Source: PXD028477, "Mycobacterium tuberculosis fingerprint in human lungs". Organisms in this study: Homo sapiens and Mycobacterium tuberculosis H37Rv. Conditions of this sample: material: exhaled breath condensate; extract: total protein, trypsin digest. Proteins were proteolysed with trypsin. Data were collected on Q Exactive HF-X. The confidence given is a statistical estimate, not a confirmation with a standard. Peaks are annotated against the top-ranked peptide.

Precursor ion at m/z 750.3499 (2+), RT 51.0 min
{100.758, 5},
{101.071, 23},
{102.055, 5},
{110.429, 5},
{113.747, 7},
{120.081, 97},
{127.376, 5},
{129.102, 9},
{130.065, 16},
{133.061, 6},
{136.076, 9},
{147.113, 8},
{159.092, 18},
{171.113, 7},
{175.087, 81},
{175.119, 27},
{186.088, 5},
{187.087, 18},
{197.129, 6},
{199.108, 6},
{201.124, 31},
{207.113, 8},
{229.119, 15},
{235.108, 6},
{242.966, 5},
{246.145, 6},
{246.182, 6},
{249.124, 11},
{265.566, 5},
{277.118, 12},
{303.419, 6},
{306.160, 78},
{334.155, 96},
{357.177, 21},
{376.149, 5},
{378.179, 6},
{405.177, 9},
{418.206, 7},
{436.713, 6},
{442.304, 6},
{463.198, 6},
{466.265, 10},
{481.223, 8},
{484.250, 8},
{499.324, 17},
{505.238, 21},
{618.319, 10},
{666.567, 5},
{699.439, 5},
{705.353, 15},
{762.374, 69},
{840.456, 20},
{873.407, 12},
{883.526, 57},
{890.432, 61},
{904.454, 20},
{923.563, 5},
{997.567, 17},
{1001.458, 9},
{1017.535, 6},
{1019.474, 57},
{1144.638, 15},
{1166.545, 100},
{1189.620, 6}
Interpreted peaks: y10 at 1166.545; immonium F at 120.081; b2 at 334.155; a2 at 306.160; y7 at 762.374; y8 at 890.432; y9 at 1019.474; SL internal at 201.124; y1 at 175.119; immonium Q at 101.071; y4 at 505.238; immonium W at 159.092; y6 at 705.353; y8-NH3 at 873.407; FE internal at 277.118; FE-CO internal at 249.124; y5 at 618.319; FEQ internal at 405.177; y9-H2O at 1001.458; b3 at 481.223; y3 at 418.206; y8-H2O++ at 436.713; WFE internal at 463.198; QG internal at 186.088; immonium E at 102.055
Rank 1: FWFEQGSLSNER, very strong
Elemental formula: C68H94N18O21; Calculated monoisotopic mass: 1498.6841 Da; Mass error: +0.8 ppm; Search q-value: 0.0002; Protein's organism: Mycobacterium tuberculosis; Neutral mass: 1498.685 Da
Probable co-eluting peptide: DLQFNPSTVGPVVK, charge 2, m/z 750.91; its peaks: y1 at 147.113; b2 at 229.119; y2 at 246.182; b3 at 357.177; y4 at 442.304; y5 at 499.324; y7 at 699.439; y9 at 883.526; y10 at 997.567; y11 at 1144.638